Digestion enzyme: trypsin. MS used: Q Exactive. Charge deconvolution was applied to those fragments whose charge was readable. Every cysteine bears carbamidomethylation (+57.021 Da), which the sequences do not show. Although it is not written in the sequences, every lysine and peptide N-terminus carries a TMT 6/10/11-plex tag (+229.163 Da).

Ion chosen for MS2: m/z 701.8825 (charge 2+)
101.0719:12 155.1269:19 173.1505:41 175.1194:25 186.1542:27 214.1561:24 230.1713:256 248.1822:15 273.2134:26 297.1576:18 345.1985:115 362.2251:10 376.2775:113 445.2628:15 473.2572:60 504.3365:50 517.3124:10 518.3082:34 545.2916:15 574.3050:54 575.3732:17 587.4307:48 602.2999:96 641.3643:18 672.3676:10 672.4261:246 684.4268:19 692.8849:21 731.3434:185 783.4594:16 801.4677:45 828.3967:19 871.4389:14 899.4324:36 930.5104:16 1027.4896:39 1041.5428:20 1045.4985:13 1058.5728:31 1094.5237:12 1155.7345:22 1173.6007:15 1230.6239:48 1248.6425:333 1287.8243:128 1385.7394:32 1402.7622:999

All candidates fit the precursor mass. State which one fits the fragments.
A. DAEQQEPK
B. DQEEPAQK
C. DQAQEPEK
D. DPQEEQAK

Best fit: B
Matched ions (b and y): 4 for A, 14 for B, 6 for C and 6 for D.

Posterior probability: 99%
Ions assigned: 101.07: Imm-Q, 230.17: cleaved tag, 297.16: PAQ internal, 345.20: b1, 376.28: y1, 445.26: a2, 473.26: b2, 504.34: y2, 574.31: a3, 575.37: y3, 602.30: b3, 672.43: y4, 692.88: precursor-H2O^2, 731.34: b4, 783.46: y5-H2O, 801.47: y5, 828.40: b5, 871.44: a6, 899.43: b6, 930.51: y6, 1027.49: b7, 1041.54: y7-NH3, 1058.57: y7, 1402.76: precursor